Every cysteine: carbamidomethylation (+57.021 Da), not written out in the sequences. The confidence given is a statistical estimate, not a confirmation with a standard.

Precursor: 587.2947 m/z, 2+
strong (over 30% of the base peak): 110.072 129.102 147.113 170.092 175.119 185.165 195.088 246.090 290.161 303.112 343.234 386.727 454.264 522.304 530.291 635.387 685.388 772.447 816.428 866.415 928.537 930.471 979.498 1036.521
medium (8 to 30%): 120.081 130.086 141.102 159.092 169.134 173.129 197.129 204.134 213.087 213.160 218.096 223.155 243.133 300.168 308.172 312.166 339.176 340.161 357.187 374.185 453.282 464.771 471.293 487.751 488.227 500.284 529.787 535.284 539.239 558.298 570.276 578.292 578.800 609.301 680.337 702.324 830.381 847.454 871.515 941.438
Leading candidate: HGLWAFGTER
Confidence: 99%
Runners-up: none
PTMs: none
Chemical formula: C54H76N16O14
Theoretical neutral mass: 1172.5727 Da
Share of listed intensity explained: 24%
Protein: WD40 repeat protein (A0A0F7SHD7)
Peak labels: imm. H 110.072; imm. F 120.081; imm. W 159.092; y1 175.119; b2 195.088; b3-H2O 290.161; b3 308.172; precursor-H2O++ 578.292; y5 609.301; y6 680.337; y7 866.415; y8 979.498; y9 1036.521

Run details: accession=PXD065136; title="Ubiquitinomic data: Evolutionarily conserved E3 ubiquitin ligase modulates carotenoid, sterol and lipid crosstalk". The sample comes from Phaffia rhodozyma. The sample: strain: CBS 6938; genotype: wild type; material: cells; time: 12 h culture; extract: K-ε-GG ubiquitin remnant peptide enrichment. Proteolysis: trypsin. Note that the data were acquired on Q Exactive HF-X with HCD fragmentation.